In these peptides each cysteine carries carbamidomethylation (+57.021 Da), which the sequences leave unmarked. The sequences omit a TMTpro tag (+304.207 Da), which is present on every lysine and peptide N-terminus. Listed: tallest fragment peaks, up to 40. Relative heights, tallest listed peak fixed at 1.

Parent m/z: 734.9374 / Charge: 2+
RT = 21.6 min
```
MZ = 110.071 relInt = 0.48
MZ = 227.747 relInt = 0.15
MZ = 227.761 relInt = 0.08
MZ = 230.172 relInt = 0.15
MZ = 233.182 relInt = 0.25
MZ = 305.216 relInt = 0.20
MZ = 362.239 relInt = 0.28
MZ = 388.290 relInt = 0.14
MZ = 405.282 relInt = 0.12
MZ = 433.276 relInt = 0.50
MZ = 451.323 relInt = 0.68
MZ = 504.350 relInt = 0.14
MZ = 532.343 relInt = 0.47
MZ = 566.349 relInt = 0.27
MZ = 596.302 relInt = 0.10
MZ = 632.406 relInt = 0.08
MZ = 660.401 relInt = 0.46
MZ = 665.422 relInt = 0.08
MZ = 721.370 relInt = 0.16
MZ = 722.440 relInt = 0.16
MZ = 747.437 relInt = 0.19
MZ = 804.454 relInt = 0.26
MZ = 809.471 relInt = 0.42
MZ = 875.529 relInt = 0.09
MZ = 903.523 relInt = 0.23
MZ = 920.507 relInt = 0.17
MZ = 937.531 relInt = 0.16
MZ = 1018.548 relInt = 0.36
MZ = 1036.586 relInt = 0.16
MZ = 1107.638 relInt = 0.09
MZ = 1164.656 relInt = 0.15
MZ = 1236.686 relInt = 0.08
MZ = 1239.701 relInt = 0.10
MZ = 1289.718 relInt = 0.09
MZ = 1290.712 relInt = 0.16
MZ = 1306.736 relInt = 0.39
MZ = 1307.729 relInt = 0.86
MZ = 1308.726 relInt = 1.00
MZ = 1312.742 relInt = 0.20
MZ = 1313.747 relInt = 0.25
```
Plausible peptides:
1. GAVQSGVDK | very strong
Modifications: only the fixed ones; Mass error: +4.1 ppm; Intensity explained: 54%; Protein match: Perilipin-3 (PLIN3, O60664); Residues: 156-164; Protein's organism: Homo sapiens
Peak annotations:
* 305.216 = cleaved tag
* 362.239 = b1
* 405.282 = a2
* 433.276 = b2
* 451.323 = y1
* 504.350 = a3
* 532.343 = b3
* 566.349 = y2
* 632.406 = a4
* 660.401 = b4
* 665.422 = y3
* 722.440 = y4
* 747.437 = b5
* 804.454 = b6
* 809.471 = y5
* 875.529 = a7
* 903.523 = b7
* 920.507 = y6-NH3
* 937.531 = y6
* 1018.548 = b8
* 1036.586 = y7
* 1107.638 = y8

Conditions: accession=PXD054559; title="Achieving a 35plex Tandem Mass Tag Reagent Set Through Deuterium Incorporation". Material from Homo sapiens was analysed. Experimental condition: material: cells. Proteins were proteolysed with trypsin. The spectra were recorded with HCD fragmentation.